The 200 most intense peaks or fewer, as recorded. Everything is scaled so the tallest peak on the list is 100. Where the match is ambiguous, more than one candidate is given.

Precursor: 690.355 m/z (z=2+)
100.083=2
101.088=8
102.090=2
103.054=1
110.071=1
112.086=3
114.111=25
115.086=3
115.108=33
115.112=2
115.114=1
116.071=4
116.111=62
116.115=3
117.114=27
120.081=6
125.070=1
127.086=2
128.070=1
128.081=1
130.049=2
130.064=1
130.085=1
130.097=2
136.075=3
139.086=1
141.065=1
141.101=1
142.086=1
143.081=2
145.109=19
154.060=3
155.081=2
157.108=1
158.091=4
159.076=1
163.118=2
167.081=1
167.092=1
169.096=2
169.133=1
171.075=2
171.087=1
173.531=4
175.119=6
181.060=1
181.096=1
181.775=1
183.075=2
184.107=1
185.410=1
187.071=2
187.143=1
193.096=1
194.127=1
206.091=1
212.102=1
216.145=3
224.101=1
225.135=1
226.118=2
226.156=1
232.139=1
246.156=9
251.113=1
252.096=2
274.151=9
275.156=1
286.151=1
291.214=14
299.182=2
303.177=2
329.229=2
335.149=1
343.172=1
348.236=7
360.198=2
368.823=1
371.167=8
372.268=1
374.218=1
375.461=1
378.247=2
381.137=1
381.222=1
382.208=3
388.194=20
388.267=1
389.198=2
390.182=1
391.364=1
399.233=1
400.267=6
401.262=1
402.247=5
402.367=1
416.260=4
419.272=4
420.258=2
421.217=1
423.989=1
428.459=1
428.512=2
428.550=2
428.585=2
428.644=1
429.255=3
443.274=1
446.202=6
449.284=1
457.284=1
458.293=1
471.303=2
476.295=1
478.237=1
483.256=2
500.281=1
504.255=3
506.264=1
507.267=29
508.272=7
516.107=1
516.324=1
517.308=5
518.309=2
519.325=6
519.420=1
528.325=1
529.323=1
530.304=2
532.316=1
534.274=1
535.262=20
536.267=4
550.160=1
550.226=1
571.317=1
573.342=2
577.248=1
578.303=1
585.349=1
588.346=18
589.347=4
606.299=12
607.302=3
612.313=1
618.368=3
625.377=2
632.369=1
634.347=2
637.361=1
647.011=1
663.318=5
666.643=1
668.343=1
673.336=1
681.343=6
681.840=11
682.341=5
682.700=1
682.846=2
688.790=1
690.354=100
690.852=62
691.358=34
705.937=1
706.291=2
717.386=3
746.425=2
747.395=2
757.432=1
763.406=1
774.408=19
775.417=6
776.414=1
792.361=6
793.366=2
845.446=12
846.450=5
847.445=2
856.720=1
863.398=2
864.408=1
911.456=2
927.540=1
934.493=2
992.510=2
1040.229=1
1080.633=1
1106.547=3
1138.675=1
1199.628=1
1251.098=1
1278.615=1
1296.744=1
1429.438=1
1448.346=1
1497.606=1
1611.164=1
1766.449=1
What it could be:
  [iTRAQ4plex]-ENFAGEATLQR | 0.99
Molecular formula: C56[13C]3H94N17[15N]O20
Cleavages seen: 10 of 10
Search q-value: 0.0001
Neutral mass: 1378.695 Da
Ions assigned: 690.354 precursor^2, 116.111 reporter, 690.852 precursor^2 isotope, 691.358 precursor^2 2nd isotope, 115.108 reporter, 507.267 a3, 117.114 reporter, 114.111 reporter, 388.194 b2, 535.262 b3, 774.408 y7, 145.109 cleaved tag, 588.346 y5, 845.446 y8, 606.299 b4, 681.840 precursor-NH3^2, 274.151 b1, 246.156 a1, 371.167 b2-NH3, 508.272 a3 isotope, 775.417 y7 isotope, 681.343 precursor-H2O^2, 175.119 y1, 120.081 imm. F, 792.361 b6, 663.318 b5, 682.341 precursor-NH3^2 isotope, 517.308 y4, 846.450 y8 isotope, 589.347 y5 isotope, 536.267 b3 isotope, 416.260 y3, 158.091 y1-NH3, 717.386 y6, 116.115 reporter, 112.086 imm. R-NH3, 607.302 b4 isotope, 1106.547 y10, 682.846 precursor-NH3^2 2nd isotope, 360.198 a2, 389.198 b2 isotope, 303.177 y2, 992.510 y9, 187.071 GE internal, 115.112 reporter, 518.309 y4 isotope, 793.366 b6 isotope, 863.398 b7, 776.414 y7 2nd isotope, 578.303 a4, 500.281 y4-NH3, 286.151 y2-NH3, 159.076 GE-CO internal, 115.114 reporter, 275.156 b1 isotope, 399.233 y3-NH3, 157.108 y1-H2O, 864.408 b7 isotope, 571.317 y5-NH3

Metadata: Sample origin: Homo sapiens. Recorded for this sample: material: brain vessel tissue; groups in itraq mix: control and three intracranial aneurysm subgroups (pooled). For digestion, trypsin was used. Spectra from LTQ Orbitrap, fragmentation method HCD.